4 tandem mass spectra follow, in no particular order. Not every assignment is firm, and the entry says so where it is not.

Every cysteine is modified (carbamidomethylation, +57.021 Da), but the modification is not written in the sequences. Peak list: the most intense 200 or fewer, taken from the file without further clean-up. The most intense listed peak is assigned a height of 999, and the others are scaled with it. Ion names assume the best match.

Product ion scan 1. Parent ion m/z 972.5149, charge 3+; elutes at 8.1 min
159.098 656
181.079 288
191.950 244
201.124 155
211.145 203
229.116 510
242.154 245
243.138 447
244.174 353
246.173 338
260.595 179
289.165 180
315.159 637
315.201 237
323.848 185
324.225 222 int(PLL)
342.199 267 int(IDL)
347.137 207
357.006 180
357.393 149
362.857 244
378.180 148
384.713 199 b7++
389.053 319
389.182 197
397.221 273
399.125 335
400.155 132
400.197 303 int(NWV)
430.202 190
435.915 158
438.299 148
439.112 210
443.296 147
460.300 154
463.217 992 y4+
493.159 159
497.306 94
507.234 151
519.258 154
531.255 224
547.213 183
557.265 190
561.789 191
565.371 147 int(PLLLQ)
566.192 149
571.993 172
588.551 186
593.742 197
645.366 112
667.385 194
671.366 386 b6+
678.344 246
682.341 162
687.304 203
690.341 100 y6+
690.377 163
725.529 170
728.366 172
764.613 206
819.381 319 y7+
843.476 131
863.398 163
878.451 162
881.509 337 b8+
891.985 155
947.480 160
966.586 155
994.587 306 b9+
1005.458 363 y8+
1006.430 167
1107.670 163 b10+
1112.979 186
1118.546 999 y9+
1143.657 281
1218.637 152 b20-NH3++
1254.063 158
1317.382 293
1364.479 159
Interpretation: KIDLSNPLLLQYNWVIWEQVSDNK
Conf.: high, 90%
Elemental formula: C135H207N33O39 | Cleavage: one end was not made by the enzyme

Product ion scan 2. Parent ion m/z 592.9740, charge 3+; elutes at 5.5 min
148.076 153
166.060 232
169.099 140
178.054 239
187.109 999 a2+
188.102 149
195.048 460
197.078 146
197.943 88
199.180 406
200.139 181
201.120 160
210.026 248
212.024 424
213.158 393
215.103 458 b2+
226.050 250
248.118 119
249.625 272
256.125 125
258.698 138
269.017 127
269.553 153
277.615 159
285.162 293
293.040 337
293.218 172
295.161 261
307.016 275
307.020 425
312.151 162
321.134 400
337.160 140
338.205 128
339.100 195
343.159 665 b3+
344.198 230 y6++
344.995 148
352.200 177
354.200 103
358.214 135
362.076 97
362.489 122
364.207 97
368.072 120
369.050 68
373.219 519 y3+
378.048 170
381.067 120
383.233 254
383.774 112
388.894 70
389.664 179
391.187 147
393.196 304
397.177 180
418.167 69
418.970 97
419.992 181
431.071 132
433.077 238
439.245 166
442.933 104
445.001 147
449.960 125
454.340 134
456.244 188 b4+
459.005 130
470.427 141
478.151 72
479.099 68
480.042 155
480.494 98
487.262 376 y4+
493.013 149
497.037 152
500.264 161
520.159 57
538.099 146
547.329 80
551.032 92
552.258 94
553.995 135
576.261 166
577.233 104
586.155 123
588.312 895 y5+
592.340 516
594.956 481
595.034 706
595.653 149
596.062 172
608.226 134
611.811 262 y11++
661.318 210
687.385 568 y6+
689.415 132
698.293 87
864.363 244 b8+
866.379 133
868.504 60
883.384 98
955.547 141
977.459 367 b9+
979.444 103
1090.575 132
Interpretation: DVQIVGDDLLVTNPTR plus a sodium ion in place of a proton (+21.982 Da), site not determined
Conf.: high, 90%

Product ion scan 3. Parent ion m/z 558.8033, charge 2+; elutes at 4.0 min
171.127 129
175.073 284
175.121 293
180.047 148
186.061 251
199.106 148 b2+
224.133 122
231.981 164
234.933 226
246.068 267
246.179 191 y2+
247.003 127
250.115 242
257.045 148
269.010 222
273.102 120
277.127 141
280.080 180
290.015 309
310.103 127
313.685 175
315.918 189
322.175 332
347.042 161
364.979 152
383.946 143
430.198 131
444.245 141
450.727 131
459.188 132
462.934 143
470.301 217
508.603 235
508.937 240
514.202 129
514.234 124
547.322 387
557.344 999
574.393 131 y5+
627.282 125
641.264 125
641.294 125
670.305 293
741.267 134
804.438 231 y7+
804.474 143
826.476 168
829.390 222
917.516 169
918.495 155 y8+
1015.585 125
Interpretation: TPNN(+0.98)DKSLVK
Conf.: very low, 15%
Other contenders: TPNNDKSLVK picked at isotope +1 (very low, 10%)
Either deamidation, or the instrument picked a heavier isotope.

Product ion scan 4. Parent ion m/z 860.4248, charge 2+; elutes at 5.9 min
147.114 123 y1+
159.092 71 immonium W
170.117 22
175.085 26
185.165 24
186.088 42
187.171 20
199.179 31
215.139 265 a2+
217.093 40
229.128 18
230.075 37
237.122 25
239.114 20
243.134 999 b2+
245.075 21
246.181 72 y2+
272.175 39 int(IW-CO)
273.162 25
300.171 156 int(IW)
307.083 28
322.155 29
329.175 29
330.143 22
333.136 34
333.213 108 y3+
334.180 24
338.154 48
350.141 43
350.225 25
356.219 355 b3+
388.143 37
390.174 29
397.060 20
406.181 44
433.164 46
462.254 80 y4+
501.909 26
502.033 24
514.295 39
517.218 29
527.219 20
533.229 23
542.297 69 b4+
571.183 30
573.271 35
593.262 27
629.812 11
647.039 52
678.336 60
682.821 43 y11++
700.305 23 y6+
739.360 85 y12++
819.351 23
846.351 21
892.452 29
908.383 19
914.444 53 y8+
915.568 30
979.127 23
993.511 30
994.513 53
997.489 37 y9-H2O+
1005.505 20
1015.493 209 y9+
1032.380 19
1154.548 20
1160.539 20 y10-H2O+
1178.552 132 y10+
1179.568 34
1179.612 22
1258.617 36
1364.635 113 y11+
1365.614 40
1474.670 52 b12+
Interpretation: IEIWYTTITDESVK plus a sodium ion in place of a proton (+21.982 Da), site not determined
Conf.: high, 90%

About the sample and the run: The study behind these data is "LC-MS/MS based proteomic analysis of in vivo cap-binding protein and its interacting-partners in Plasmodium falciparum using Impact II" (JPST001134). The specimen is from Plasmodium falciparum 3D7. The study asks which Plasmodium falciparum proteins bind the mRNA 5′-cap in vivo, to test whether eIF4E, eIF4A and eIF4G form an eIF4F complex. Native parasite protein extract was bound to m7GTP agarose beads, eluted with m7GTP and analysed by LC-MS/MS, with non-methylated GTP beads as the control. For digestion, trypsin was used. Instrument for these spectra: impact II.